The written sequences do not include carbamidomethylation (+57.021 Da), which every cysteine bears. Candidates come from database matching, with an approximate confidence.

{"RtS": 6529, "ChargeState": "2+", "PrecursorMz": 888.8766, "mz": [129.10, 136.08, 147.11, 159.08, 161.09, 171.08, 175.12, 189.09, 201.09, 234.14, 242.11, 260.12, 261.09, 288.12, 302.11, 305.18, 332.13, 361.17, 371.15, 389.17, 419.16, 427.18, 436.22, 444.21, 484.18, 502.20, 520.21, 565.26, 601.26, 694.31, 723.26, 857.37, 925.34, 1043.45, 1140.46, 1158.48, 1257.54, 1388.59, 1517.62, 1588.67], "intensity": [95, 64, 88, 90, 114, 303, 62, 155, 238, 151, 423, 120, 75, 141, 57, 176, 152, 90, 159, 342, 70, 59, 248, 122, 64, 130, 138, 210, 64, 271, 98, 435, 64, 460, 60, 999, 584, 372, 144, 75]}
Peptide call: TSAEMVDWYEEMASK - 0.99
Mods: none
Chemical formula: C76H113N17O28S2
Error: +0.2 ppm
Bonds covered: 13 of 14
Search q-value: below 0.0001
Source protein: Enolase (eno, A0ABN3ZFQ3)
Position in protein: 266-280
Species: Bacillus atrophaeus
Precursor neutral mass: 1775.739 Da
Order taken from the database: T1-S2
Ion assignments: y1-18 129.10 | Imm-Y 136.08 | y1 147.11 | SA internal 159.08 | a2 161.09 | b2-18 171.08 | b2 189.09 | AE internal 201.09 | y2 234.14 | b3-18 242.11 | b3 260.12 | EM internal 261.09 | SAE internal 288.12 | DW internal 302.11 | y3 305.18 | AEM internal 332.13 | a4 361.17 | b4-18 371.15 | b4 389.17 | SAEM internal 419.16 | y4 436.22 | b5-18 502.20 | b5 520.21 | y5 565.26 | b6-18 601.26 | y6 694.31 | y7 857.37 | y8 1043.45 | y9-18 1140.46 | y9 1158.48 | y10 1257.54 | y11 1388.59 | y12 1517.62 | y13 1588.67

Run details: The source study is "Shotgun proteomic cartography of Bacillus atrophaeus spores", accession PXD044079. The sample was taken from Bacillus atrophaeus ATCC 9372. Recorded for this sample: strain: ATCC 9372; material: spores; extract: SDS-PAGE single band, trypsin digest. Proteins were proteolysed with trypsin. Acquired on Q Exactive HF.